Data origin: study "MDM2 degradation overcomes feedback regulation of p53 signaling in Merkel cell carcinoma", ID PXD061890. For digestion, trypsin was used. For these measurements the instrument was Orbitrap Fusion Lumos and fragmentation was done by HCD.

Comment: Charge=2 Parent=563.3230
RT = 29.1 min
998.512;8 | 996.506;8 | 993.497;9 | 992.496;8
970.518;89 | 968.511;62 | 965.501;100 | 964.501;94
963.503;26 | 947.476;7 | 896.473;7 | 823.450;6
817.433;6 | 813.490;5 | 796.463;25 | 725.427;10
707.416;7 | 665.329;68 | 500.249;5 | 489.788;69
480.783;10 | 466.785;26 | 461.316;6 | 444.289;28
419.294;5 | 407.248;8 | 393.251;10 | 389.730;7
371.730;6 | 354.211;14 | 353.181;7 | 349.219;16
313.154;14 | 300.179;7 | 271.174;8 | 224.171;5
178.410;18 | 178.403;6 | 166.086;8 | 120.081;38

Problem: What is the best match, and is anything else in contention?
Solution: [TMTpro]-RPPSAFF
Certainty: highly likely, 90%
Also possible: none

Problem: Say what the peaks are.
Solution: 166.086 y1, 313.154 y2, 665.329 y6, 461.316 b1, 371.730 b4^2+, 813.490 b5, 407.248 b5^2+, 480.783 b6^2+, 725.427 b4-NH3, 796.463 b5-NH3, 353.181 internal PPSA, 500.249 internal PPSAF, 120.081 imm F

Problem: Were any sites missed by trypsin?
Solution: Zero missed sites.

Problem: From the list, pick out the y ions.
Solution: y1, y2 and y6.

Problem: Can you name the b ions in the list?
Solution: b1, b4, b5 and b6.

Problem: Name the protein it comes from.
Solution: High mobility group protein B1 (HMGB1, P09429), residues 97 to 103 (other genes whose proteins hold it: 2).